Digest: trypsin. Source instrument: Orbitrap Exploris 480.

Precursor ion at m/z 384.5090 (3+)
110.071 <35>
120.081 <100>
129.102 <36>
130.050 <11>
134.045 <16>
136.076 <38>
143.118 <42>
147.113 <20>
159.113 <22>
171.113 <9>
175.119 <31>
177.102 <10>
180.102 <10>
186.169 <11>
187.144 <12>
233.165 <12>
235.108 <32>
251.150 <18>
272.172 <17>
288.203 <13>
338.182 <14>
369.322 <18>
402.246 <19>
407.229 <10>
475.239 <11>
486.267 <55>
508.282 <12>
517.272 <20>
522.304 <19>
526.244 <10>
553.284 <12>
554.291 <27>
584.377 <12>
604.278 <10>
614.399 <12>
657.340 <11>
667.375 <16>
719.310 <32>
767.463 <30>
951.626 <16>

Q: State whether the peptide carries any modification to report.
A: Nope.

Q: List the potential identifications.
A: GLDFDEHYR [99%]

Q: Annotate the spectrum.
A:
- Imm-H, 110.071
- Imm-F, 120.081
- Imm-Y, 136.076
- a2, 143.118
- b2, 171.113
- y1, 175.119
- y2, 338.182
- y3, 475.239
- y4, 604.278
- y5, 719.310

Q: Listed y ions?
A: y1, y2, y3, y4 and y5.

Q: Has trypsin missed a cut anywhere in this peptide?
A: No site was missed.